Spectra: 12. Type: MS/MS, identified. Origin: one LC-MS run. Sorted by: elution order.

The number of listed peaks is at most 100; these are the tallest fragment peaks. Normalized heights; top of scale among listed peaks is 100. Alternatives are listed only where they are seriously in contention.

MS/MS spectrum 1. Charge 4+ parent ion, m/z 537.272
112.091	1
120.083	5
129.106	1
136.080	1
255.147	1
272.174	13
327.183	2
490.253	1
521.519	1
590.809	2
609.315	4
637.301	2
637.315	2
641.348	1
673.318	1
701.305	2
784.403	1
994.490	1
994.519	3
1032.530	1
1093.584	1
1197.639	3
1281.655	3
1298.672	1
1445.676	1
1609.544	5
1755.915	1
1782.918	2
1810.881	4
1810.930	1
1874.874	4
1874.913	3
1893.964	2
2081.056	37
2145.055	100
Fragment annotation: immonium F 120.083 | y(2)-NH3 255.147 | y(2) 272.174 | y(6)-H2O++ 327.183 | y(11)-NH3++ 590.809 | b(5)-CH4SO 637.315 | y(12)-NH3++ 641.348 | a(5) 673.318 | b(5) 701.305 | y(9)-NH3 994.519 | y(10)-NH3 1093.584 | y(11) 1197.639 | y(12)-NH3 1281.655 | y(12) 1298.672 | y(15) 1755.915 | b(16) 1874.913 | y(16)-H2O 1893.964
Suggested sequence: SM(+15.99)RYFFTSVSRPGRGEPR
ID confidence: fairly confident, 90%
Could also be: none found
Elemental formula: C93H144N30O27S
Intensity explained: 22%
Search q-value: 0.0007
Taxon: Homo sapiens

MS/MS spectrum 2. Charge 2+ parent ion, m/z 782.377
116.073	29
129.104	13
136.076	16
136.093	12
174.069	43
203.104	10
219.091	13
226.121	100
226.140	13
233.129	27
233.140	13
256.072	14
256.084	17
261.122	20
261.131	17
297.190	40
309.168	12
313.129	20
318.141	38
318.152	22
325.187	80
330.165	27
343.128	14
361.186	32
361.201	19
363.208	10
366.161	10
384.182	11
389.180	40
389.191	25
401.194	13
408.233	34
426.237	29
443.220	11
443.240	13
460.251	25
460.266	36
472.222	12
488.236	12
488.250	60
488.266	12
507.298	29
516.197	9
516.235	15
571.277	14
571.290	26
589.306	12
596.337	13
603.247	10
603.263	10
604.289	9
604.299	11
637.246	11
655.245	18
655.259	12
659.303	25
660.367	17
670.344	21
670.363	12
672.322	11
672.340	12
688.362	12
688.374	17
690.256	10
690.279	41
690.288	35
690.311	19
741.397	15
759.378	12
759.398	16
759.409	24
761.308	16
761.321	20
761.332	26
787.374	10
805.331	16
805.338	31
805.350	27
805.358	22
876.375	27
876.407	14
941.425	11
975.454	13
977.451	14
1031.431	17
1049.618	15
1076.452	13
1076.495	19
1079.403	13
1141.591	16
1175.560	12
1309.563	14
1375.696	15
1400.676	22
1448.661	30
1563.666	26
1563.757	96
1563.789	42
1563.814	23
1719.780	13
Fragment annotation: immonium Y 136.076 | a(2) 233.129 | b(2) 261.122 | b(3) 318.141 | y(6) 389.180 | b(8) 603.247 | a(10) 759.378 | b(10) 787.374 | b(14) 1175.560 | y(19) 1400.676
Suggested sequence: YPGGGGGGLAGM(+15.99)LAAGGGGA
ID confidence: fairly confident, 90%
Could also be: none found
Elemental formula: C65H102N20O23S
Intensity explained: 10%
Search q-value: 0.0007
Taxon: Homo sapiens

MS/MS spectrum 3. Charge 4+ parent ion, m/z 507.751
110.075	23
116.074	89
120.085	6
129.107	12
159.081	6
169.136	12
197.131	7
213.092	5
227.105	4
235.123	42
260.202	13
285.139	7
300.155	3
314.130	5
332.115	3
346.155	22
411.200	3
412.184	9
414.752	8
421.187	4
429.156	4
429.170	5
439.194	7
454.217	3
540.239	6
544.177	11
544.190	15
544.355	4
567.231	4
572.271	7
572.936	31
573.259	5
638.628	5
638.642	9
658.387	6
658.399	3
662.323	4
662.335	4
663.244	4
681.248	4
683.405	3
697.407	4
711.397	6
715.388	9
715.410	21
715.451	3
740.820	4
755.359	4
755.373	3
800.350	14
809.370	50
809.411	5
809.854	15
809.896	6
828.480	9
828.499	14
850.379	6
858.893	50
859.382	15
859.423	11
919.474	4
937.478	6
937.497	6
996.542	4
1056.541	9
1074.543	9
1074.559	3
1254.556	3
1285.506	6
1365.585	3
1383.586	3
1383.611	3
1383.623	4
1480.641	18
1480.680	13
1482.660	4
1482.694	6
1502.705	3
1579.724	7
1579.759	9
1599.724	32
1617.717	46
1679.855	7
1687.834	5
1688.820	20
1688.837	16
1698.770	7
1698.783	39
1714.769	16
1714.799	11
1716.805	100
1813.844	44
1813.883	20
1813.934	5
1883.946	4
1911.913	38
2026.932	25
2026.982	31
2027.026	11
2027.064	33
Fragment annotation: b(2) 235.123 | b(3)-H2O 346.155 | int. PEGQ 412.184 | b(4) 421.187 | int. PDTDD 544.190 | b(15)+++ 572.936 | b(6) 662.323 | b(14)-H2O++ 800.350 | b(14)++ 809.370 | b(15)-NH3++ 850.379 | b(15)++ 858.893 | b(8)-H2O 919.474 | b(8) 937.497 | b(9)-H2O 1056.541 | b(9) 1074.543 | b(13) 1502.705 | b(14)-H2O 1599.724 | b(14) 1617.717 | b(15)-H2O 1698.783 | b(15) 1716.805 | b(16) 1813.844
Suggested sequence: HPEGQLKFHPDTDDVPVP
ID confidence: confident, 99%
Could also be: none found
Elemental formula: C91H134N24O29
Intensity explained: 41%
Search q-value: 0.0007
Taxon: Homo sapiens

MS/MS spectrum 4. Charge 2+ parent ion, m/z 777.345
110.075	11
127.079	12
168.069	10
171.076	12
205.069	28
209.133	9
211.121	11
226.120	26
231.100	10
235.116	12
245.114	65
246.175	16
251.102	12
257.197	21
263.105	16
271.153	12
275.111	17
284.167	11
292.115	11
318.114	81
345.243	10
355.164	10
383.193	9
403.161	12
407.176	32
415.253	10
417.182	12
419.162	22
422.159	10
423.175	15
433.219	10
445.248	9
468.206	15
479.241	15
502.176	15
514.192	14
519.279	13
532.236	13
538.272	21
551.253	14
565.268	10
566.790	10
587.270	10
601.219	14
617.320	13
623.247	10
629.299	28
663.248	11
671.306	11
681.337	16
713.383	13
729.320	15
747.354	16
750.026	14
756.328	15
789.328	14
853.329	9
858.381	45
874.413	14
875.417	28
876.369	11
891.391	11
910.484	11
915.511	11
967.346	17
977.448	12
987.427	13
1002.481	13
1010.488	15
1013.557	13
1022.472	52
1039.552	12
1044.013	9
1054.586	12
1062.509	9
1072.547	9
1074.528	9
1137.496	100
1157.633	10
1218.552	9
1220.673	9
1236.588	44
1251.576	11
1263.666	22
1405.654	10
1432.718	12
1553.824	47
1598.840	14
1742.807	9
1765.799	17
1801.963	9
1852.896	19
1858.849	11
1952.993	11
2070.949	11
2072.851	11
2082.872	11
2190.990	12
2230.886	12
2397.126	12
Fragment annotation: b(2) 171.076 | b(3) 318.114 | b(4) 417.182 | int. GM(+15.99)VD 419.162 | int. QDEE 502.176 | b(5)-H2O 514.192 | y(6) 747.354 | b(7)-H2O 789.328 | y(7)-NH3 858.381 | y(7) 875.417 | y(8) 1022.472 | y(9) 1137.496 | y(10)-H2O 1218.552 | y(10) 1236.588
Suggested sequence: (+42.01)-AGM(+15.99)VDFQDEEQVK
ID confidence: confident, 99%
Could also be: none found
Elemental formula: C65H100N16O26S
Intensity explained: 28%
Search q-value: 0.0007
Taxon: Homo sapiens

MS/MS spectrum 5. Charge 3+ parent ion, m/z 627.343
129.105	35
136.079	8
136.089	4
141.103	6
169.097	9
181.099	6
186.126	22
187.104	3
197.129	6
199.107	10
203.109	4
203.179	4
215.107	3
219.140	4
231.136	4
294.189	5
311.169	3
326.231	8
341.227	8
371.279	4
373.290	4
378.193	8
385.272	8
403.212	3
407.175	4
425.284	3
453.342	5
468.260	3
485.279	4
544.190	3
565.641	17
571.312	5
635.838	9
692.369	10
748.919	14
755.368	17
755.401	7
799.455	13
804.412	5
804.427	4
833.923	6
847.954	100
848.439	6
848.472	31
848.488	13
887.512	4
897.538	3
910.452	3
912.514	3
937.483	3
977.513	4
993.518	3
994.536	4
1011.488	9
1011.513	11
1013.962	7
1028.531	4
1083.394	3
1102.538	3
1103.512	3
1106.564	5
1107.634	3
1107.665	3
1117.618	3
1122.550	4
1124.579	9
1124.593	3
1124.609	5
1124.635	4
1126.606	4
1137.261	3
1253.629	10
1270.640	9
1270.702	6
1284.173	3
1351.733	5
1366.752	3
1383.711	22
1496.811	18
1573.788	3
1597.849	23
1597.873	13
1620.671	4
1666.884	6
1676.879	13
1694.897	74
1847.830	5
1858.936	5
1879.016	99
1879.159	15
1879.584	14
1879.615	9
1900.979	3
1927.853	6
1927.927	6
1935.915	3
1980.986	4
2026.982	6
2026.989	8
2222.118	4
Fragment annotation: b(2)-NH3 169.097 | b(2) 186.126 | y(14)+++ 565.641 | y(9)++ 571.312 | y(10)++ 635.838 | y(11)++ 692.369 | y(12)++ 748.919 | y(14)++ 847.954 | y(7)-NH3 910.452 | y(8)-NH3 1011.513 | y(8) 1028.531 | y(9)-NH3 1124.579 | y(10)-NH3 1253.629 | y(10) 1270.640 | y(11) 1383.711 | y(12) 1496.811 | y(13) 1597.873 | y(14)-H2O 1676.879 | y(14) 1694.897
Suggested sequence: GKPTIIEITAYNRRTF
ID confidence: fairly confident, 90%
Could also be: none found
Elemental formula: C85H138N24O24
Intensity explained: 38%
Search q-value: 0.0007
Taxon: Homo sapiens

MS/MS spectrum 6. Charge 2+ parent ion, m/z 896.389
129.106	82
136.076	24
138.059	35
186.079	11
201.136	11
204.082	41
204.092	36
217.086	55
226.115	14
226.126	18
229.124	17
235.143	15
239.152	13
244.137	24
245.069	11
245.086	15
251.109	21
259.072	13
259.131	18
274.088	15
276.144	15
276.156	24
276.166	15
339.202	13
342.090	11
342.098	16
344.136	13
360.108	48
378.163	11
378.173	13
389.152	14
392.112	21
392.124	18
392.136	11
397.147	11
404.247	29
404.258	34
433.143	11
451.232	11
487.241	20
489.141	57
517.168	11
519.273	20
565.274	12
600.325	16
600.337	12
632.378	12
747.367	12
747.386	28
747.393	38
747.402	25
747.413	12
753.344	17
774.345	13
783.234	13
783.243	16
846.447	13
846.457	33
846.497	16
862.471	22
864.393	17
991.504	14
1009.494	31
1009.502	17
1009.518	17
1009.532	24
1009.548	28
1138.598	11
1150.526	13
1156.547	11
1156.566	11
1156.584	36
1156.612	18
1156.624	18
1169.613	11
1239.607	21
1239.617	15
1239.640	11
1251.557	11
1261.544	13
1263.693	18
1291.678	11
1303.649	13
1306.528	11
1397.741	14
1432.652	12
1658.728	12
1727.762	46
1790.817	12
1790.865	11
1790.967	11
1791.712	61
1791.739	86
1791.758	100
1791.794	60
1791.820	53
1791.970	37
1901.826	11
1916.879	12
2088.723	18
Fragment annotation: immonium Y 136.076 | a(2) 217.086 | y(2)-NH3 259.131 | y(2) 276.156 | b(3)-H2O 342.090 | b(3) 360.108 | int. YVD 378.163 | int. DEM(+15.99) 392.112 | y(3) 404.247 | b(4) 489.141 | y(4) 519.273 | y(6) 747.386 | y(12)++ 774.345 | b(6) 783.243 | y(7) 846.457 | y(8)-H2O 991.504 | y(8) 1009.518 | y(9)-H2O 1138.598 | y(9) 1156.584 | y(10)-CH4SO 1239.617 | y(10) 1303.649 | y(11) 1432.652 | y(13)-H2O 1658.728 | precursor 1791.758
Suggested sequence: DEDEM(+15.99)FYVDLDKKE
ID confidence: confident, 99%
Could also be: none found
Elemental formula: C77H114N16O31S
Intensity explained: 29%
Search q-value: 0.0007
Taxon: Homo sapiens

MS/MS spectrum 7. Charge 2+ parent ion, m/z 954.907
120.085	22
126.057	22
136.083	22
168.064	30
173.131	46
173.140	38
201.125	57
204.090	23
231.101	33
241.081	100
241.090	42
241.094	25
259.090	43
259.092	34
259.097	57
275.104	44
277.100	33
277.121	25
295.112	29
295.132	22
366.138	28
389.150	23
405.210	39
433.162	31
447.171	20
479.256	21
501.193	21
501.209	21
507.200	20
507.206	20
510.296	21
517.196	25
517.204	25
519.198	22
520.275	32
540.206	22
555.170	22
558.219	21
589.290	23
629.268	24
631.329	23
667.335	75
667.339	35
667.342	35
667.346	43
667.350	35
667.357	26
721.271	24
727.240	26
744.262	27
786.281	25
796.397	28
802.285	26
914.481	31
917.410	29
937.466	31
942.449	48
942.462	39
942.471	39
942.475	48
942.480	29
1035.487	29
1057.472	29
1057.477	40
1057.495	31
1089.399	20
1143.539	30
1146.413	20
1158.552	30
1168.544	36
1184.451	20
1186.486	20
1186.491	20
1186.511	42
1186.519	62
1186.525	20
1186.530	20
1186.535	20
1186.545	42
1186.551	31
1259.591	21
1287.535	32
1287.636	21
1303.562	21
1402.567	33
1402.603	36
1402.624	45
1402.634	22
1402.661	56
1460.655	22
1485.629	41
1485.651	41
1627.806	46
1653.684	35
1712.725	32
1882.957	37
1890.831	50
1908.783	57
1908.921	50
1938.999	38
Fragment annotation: a(2) 173.131 | b(2) 201.125 | y(2)-H2O 259.092 | y(2) 277.100 | y(4) 507.200 | b(6) 667.342 | b(7)-H2O 796.397 | b(8) 942.471 | b(9) 1057.495 | b(10)-H2O 1168.544 | b(10) 1186.535 | b(12) 1402.603 | b(13)-H2O 1485.651
Suggested sequence: SLLSHEFQDETDTEEE
ID confidence: fairly confident, 90%
Could also be: none found
Elemental formula: C79H117N19O36
Intensity explained: 14%
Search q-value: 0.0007
Taxon: Homo sapiens

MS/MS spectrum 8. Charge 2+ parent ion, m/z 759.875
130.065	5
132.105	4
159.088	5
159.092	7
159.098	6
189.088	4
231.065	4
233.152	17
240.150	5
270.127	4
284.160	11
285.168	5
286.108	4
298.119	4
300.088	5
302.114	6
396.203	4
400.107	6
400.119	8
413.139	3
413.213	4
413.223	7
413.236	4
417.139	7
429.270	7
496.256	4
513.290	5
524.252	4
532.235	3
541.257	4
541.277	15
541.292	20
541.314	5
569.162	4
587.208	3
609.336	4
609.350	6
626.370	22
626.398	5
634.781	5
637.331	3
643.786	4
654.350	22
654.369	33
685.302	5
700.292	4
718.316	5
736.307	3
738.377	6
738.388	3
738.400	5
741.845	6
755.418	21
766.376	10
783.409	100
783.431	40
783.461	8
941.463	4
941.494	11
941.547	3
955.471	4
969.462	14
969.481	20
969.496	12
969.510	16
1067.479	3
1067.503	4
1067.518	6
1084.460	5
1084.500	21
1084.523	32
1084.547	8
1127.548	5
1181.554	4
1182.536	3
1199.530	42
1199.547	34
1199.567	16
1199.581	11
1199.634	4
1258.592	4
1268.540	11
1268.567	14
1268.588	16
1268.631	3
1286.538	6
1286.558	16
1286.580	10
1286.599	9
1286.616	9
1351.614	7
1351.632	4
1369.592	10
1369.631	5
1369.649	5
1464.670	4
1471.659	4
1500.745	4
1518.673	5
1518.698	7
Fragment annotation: immonium W 159.092 | y(2) 233.152 | b(2) 285.168 | b(3)-NH3 396.203 | b(3) 413.223 | int. WDD 417.139 | a(4) 513.290 | b(4)-NH3 524.252 | y(5)-H2O 532.235 | b(4) 541.277 | a(5) 626.370 | b(10)-H2O++ 634.781 | b(5)-NH3 637.331 | b(10)++ 643.786 | b(5) 654.369 | b(11)-H2O++ 685.302 | y(6)-H2O 718.316 | y(6) 736.307 | a(6) 755.418 | b(6)-NH3 766.376 | b(6) 783.409 | a(7) 941.494 | b(7) 969.496 | b(8)-NH3 1067.479 | b(8) 1084.523 | b(9)-H2O 1181.554 | b(9)-NH3 1182.536 | b(9) 1199.547 | b(10)-H2O 1268.567 | b(10) 1286.580 | b(11)-H2O 1369.631
Suggested sequence: RQQQLEWDDSTL
ID confidence: fairly confident, 90%
Could also be: none found
Elemental formula: C64H99N19O24
Intensity explained: 43%
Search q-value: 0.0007
Taxon: Homo sapiens

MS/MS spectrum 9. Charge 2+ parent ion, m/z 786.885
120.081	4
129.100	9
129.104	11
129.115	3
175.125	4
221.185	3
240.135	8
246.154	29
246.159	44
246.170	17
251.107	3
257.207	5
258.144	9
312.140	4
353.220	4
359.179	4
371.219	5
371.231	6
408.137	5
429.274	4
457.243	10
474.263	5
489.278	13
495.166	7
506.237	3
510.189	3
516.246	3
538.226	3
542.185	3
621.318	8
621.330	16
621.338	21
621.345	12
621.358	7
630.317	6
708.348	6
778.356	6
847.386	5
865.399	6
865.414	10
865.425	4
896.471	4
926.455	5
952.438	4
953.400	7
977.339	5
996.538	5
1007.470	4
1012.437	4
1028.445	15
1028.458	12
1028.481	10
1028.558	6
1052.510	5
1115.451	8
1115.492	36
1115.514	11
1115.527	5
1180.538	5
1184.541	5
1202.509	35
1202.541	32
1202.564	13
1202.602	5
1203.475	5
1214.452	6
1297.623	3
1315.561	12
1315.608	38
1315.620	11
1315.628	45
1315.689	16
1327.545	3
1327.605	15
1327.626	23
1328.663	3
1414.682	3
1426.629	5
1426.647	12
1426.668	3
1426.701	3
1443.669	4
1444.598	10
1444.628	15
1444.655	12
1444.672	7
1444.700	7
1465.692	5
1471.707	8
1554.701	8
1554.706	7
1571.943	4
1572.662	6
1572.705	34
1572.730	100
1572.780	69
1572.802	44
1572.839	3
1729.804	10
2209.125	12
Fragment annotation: immonium F 120.081 | b(2)-H2O 240.135 | y(2) 246.154 | b(2) 258.144 | b(3)-H2O 353.220 | b(3) 371.231 | int. YED 408.137 | y(4)-NH3 457.243 | y(4) 474.263 | y(5) 621.338 | b(6) 708.348 | precursor-NH3++ 778.356 | y(7)-H2O 847.386 | y(7) 865.399 | b(8) 952.438 | y(8) 1028.458 | y(9) 1115.492 | y(10)-H2O 1184.541 | y(10) 1202.541 | y(11)-H2O 1297.623 | y(11) 1315.620 | b(11) 1327.605 | y(12)-H2O 1426.647 | y(12) 1444.655
Suggested sequence: KELSSYEDFLDAR
ID confidence: confident, 99%
Could also be: none found
Elemental formula: C69H105N17O25
Intensity explained: 23%
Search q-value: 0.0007
Taxon: Homo sapiens

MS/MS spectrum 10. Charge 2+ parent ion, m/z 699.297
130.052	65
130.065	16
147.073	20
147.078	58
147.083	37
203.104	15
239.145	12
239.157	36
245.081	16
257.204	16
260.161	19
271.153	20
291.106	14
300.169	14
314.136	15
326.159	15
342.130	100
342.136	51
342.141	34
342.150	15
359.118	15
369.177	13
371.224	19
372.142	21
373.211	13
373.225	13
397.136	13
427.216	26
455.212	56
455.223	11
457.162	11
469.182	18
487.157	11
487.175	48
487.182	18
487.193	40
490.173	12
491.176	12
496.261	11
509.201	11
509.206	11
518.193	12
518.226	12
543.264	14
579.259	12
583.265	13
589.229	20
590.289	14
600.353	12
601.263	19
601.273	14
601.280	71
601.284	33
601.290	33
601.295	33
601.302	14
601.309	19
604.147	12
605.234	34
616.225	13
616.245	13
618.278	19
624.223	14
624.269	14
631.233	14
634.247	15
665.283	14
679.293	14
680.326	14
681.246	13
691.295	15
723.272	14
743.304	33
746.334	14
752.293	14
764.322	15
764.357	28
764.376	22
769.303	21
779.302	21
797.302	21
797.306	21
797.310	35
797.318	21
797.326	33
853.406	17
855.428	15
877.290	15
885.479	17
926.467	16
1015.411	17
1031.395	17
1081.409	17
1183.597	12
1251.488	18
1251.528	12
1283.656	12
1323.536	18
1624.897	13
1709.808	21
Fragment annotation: y(1)-NH3 130.052 | y(1) 147.078 | y(2) 260.161 | b(4) 359.118 | b(6) 487.175 | y(5)-H2O 583.265 | y(5) 601.284 | b(7)-H2O 616.245 | b(7) 634.247 | y(6)-H2O 746.334 | y(6) 764.357 | b(8)-H2O 779.302 | b(8) 797.310 | b(12) 1251.528
Suggested sequence: DGADGAFYPDEIQ
ID confidence: confident, 99%
Could also be: none found
Elemental formula: C61H84N14O24
Intensity explained: 18%
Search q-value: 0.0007
Taxon: Homo sapiens

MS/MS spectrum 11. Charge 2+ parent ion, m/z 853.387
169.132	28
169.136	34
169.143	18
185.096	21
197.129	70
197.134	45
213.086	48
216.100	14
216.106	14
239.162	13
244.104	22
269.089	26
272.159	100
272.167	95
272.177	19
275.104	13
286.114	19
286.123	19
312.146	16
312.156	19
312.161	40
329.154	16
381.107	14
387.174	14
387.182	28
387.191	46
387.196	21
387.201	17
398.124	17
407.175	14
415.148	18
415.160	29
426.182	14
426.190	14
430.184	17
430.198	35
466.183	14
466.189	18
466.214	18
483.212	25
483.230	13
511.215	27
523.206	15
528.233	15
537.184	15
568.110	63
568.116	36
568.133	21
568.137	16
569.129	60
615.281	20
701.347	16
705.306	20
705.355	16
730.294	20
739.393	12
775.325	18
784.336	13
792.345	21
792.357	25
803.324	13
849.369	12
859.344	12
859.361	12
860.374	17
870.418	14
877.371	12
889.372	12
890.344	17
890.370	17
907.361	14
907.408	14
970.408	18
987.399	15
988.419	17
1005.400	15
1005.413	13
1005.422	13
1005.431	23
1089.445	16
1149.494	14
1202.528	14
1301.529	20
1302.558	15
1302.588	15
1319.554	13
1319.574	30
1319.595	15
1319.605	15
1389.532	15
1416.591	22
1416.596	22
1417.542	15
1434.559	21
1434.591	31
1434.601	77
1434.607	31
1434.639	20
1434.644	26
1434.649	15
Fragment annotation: b(3)-NH3 269.089 | y(3) 272.159 | b(3) 286.114 | int. VDP 312.156 | y(4) 387.191 | b(4)-NH3 398.124 | b(4) 415.160 | b(5)-NH3 511.215 | b(5) 528.233 | b(6) 615.281 | y(7) 701.347 | b(7) 730.294 | b(8)-H2O 859.361 | b(8) 877.371 | b(9)-H2O 987.399 | b(9)-NH3 988.419 | b(9) 1005.431 | b(10)-NH3 1089.445 | b(11)-H2O 1202.528 | b(12)-NH3 1302.558 | b(12) 1319.595 | b(13)-H2O 1416.596 | b(13) 1434.607
Suggested sequence: NGNELSDFQTNVDPVG
ID confidence: confident, 99%
Could also be: none found
Elemental formula: C71H108N20O29
Intensity explained: 24%
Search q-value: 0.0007
Taxon: Homo sapiens

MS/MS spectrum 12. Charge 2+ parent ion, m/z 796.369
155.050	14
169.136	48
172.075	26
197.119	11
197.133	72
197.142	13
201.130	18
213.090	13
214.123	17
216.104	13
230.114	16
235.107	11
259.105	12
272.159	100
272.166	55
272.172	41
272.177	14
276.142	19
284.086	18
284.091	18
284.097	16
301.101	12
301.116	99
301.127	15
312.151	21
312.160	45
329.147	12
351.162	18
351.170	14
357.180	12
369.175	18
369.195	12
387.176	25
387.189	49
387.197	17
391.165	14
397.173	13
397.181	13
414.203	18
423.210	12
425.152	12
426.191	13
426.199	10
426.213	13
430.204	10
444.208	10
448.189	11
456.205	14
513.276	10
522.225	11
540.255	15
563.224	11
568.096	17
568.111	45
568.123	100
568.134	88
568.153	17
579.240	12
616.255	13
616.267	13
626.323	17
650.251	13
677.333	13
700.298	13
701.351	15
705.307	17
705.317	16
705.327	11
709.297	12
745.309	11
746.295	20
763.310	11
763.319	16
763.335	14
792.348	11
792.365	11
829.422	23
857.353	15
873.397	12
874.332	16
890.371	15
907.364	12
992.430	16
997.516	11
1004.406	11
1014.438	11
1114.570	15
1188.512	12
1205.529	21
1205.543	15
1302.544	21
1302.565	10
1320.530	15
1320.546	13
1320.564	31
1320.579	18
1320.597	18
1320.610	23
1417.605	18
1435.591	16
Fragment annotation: b(2) 172.075 | y(3) 272.159 | b(3)-NH3 284.086 | b(3) 301.116 | int. NVD 329.147 | y(4)-H2O 369.175 | y(4) 387.189 | b(4)-NH3 397.173 | b(4) 414.203 | int. NVDP 426.199 | int. NELS 444.208 | b(6) 616.255 | y(7) 701.351 | b(7)-H2O 745.309 | b(7)-NH3 746.295 | b(7) 763.319 | b(9) 992.430 | b(11)-NH3 1188.512 | b(11) 1205.543 | b(12)-H2O 1302.565 | b(12) 1320.564 | b(13) 1417.605
Suggested sequence: GNELSDFQTNVDPVG
ID confidence: confident, 99%
Could also be: none found
Elemental formula: C67H102N18O27
Intensity explained: 27%
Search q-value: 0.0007
Taxon: Homo sapiens

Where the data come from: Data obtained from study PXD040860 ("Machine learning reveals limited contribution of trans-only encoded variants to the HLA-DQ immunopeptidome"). The sample derives from Homo sapiens. Conditions of this sample: run type: fraction series; strain: IHW09084; material: HLA-homozygous B lymphoblastoid cells; medium: RPMI with 15% fetal bovine serum and sodium pyruvate; extract: HLA-DQ-bound peptides (SPVL3 antibody affinity eluate); fraction: RP-HPLC fraction 21. Protease: none. MS used: TripleTOF 5600.